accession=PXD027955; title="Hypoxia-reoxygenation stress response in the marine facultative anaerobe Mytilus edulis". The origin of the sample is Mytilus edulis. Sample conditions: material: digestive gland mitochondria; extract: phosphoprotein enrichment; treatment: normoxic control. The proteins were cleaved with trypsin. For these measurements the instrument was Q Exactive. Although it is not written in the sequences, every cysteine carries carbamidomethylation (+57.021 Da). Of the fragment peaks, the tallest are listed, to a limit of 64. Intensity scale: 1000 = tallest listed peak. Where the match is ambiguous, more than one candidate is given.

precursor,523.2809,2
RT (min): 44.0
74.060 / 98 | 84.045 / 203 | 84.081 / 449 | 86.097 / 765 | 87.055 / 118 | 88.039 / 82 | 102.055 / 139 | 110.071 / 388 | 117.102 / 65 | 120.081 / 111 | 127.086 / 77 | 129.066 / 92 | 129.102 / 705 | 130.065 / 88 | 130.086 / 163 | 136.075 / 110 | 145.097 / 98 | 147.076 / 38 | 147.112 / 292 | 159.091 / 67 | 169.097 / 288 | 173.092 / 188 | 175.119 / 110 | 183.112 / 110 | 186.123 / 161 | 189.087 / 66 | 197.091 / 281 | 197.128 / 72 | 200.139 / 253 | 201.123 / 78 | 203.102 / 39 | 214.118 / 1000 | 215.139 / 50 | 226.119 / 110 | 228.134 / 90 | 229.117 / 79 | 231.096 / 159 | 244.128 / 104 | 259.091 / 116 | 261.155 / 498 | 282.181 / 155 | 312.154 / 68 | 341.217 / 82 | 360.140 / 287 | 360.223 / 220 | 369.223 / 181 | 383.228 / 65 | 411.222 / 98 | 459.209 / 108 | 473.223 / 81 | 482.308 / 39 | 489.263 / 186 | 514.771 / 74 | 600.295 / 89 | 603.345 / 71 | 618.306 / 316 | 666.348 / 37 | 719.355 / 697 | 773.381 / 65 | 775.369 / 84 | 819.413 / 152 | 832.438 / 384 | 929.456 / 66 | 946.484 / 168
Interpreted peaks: imm. T = 74.060; imm. E-H2O = 84.045; imm. K-NH3 = 84.081; imm. L/I = 86.097; imm. N = 87.055; imm. E = 102.055; y1-H2O = 129.102; y1-NH3 = 130.086; y1 = 147.112; a2 = 186.123; b2-NH3 = 197.091; int. IT-H2O = 197.128; int. NI-CO = 200.139; int. EV-CO = 201.123; int. TE-CO = 203.102; b2 = 214.118; int. IT = 215.139; int. NI = 228.134; int. EV = 229.117; int. TE = 231.096; y2-NH3 = 244.128; int. EE = 259.091; y2 = 261.155; int. TEE = 360.140; y3 = 360.223; b4-NH3 = 411.222; int. TEEV = 459.209; int. ITEE = 473.223; y4 = 489.263; p-NH3++ = 514.771; y5-H2O = 600.295; y5 = 618.306; y6 = 719.355; y7 = 832.438; y8-NH3 = 929.456; y8 = 946.484
Assignment: VNITEEVNK
How sure: 0.99
PTMs: none
Formula: C44H76N12O17
Mass error: +2.0 ppm
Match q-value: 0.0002
Neutral mass: 1044.547 Da
Stretches of unproven order: none